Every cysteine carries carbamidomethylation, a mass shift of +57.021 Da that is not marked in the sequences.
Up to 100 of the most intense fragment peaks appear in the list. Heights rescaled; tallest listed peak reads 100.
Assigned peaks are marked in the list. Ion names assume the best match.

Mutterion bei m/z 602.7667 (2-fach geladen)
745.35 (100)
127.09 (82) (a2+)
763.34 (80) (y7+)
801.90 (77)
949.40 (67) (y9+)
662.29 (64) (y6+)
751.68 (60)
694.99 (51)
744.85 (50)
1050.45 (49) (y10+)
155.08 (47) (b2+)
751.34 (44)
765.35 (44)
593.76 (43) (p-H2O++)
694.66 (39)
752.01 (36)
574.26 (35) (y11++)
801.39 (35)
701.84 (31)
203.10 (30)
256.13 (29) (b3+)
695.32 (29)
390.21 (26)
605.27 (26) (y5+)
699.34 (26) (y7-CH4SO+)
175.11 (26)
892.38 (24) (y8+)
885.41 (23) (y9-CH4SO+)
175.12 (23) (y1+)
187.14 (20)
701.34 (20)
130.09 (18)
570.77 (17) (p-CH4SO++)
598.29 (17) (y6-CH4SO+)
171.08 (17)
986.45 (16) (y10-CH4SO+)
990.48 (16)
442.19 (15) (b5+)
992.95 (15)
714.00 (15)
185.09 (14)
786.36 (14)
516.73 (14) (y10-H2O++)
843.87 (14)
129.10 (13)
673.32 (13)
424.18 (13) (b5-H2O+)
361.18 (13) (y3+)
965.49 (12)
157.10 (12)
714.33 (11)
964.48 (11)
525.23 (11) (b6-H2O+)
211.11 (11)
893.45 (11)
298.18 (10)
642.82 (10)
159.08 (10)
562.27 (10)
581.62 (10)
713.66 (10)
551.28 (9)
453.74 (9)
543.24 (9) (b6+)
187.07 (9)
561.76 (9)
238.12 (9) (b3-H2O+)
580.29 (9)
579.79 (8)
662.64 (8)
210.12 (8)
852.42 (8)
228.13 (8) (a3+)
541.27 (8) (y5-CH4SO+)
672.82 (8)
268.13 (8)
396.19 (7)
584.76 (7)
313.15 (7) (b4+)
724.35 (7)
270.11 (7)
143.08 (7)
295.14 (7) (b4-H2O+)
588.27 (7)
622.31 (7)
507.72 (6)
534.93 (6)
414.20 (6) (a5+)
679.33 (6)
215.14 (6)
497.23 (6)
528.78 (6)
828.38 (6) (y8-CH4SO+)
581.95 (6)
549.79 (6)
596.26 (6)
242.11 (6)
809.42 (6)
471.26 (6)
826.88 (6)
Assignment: GPTGETGPM[+15.9949]GER (0.65) or GPTGETGP[+15.9949]MGER (0.35)
Localization is not certain.
Measured neutral mass: 1203.519 Da

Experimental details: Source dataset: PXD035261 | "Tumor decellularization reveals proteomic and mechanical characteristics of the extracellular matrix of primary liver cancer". The sample comes from Homo sapiens. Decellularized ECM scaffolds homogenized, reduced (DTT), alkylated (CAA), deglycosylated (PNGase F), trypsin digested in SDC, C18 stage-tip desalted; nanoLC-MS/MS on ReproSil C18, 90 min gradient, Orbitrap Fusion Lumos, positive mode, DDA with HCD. Proteolysis: trypsin. Instrument = Orbitrap Fusion Lumos; fragmentation = HCD.